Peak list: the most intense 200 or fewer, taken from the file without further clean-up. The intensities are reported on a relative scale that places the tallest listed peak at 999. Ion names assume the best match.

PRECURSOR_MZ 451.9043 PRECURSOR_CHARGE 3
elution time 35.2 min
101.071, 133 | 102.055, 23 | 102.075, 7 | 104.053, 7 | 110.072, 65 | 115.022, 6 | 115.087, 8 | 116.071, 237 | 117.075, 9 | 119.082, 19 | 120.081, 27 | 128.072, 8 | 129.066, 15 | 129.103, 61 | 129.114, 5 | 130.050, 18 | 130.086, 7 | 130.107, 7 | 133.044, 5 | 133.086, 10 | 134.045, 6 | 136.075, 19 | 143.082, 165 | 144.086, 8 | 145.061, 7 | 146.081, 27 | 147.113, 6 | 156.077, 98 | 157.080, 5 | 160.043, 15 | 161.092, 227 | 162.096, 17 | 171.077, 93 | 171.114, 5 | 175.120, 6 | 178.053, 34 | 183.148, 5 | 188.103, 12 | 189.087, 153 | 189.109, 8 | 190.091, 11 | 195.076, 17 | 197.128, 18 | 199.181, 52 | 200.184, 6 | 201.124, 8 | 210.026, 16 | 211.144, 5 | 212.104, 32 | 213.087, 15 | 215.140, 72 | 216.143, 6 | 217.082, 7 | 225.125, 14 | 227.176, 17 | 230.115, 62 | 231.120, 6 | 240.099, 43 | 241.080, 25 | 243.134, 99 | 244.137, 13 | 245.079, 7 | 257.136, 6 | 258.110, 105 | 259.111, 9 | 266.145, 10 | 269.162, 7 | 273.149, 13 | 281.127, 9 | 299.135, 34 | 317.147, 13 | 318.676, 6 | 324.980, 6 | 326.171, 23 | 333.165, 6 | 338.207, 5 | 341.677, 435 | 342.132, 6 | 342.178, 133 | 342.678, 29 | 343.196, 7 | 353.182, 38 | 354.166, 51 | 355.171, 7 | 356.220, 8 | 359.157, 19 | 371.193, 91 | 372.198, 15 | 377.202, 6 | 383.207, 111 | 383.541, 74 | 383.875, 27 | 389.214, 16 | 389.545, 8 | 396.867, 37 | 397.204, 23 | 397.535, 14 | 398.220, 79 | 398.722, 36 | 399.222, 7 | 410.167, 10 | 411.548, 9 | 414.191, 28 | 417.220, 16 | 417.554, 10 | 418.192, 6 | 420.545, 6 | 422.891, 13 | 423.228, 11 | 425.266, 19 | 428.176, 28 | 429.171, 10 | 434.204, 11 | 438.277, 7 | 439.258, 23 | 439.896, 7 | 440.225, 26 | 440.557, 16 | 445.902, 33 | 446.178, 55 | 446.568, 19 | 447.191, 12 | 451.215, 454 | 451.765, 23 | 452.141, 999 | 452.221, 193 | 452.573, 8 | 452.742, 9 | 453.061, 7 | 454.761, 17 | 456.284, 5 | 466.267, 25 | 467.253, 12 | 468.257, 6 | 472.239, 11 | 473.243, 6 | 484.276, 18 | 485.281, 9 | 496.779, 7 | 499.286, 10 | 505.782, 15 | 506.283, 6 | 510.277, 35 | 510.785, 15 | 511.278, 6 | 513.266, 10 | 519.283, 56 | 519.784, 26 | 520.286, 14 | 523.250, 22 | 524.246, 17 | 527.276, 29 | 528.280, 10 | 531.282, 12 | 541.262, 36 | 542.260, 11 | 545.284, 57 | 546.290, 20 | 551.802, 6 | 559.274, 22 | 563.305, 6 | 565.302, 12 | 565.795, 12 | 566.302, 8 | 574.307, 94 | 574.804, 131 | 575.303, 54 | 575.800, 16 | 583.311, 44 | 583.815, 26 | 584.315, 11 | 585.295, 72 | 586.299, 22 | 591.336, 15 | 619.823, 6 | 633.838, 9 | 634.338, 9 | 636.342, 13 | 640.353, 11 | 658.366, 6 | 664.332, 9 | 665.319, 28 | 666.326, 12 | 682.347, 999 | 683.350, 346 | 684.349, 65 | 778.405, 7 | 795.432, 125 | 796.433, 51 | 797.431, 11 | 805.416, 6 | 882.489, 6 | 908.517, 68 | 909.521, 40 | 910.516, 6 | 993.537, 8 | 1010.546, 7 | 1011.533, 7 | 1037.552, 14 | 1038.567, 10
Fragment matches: y1 +H (156.077); y2 +I (269.162); y3 +R (425.266); y4 +C[Carbamidomethyl] (585.295); y5 +P (682.347); y5^2+ (341.677); y6 +I (795.432); y6^2+ (398.220); y7 +I (908.517); y7^2+ (454.761); y8 +E (1037.552); y8^2+ (519.283); y9^2+ +Q (583.311); y9^3+ (389.214); y10^2+ +T (633.838); y10^3+ (422.891); b2 +ST (189.087); b3 +Q (317.147); b5 +EI (559.274); y5-17 (665.319); y5-17^2+ (333.165); y6-17 (778.405); y8-18^2+ (510.277); y9-18^2+ (574.307); y9-17^2+ (574.804); b2-18 (171.077); b3-18 (299.135); b4-18 (428.176); b5-18 (541.262); a2 (161.092); a5 (531.282); precursor-18^3+ (445.902); internal-IP-28 (183.148); internal-II-28 (199.181); internal-IP (211.144); internal-TQ-18 (212.104); internal-EI-28 (215.140); internal-EI-18 (225.125); internal-II (227.176); internal-TQ (230.115); internal-QE-18 (240.099); internal-EI (243.134); internal-QE (258.110); internal-EII-18 (338.207); internal-QEI-18 (353.182); internal-EII (356.220); internal-TQE (359.157); internal-QEI (371.193); internal-PC[Carbamidomethyl]R (414.191); internal-TQEI (472.239); internal-QEII (484.276); internal-IPC[Carbamidomethyl]R (527.276); immonium Q (101.071); immonium E (102.055); immonium H (110.072); immonium R (129.114); immonium C(cam) (133.044); immonium Q iso1 (102.075); y1 iso1 (157.080); a2 iso1 (162.096); b2 iso1 (190.091); internal-II-28 iso1 (200.184); internal-EI-28 iso1 (216.143); internal-TQ iso1 (231.120); internal-EI iso1 (244.137); internal-QE iso1 (259.111); y5^2+ iso1 (342.178); y5^2+ iso2 (342.678); internal-QEI iso1 (372.198); y9^3+ iso1 (389.545); y6^2+ iso1 (398.722); y6^2+ iso2 (399.222); y10^3+ iso1 (423.228); internal-TQEI iso1 (473.243); internal-QEII iso1 (485.281); y8^2+ iso1 (519.784); y8^2+ iso2 (520.286); internal-IPC[Carbamidomethyl]R iso1 (528.280); y9-17^2+ iso1 (575.303); y9-17^2+ iso2 (575.800); y9^2+ iso1 (583.815); y9^2+ iso2 (584.315); y4 iso1 (586.299); y10^2+ iso1 (634.338); y5-17 iso1 (666.326); y5 iso1 (683.350); y5 iso2 (684.349); y6 iso1 (796.433); y6 iso2 (797.431); y7 iso1 (909.521)
Assignment: STQEIIPC[Carbamidomethyl]RIH - 99%
Precursor error: +3.0 ppm
Matched intensity: 58%
Bonds covered: 10 of 10
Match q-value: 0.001
From protein: Retinoic acid receptor responder protein 1 (RARRES1, P49788)
Residues: 243-253
Residues the ladder does not order: none

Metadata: The sample analysed here came from Homo sapiens. These are peptides measured without any protease digest. MS/MS acquired on Orbitrap Exploris 480.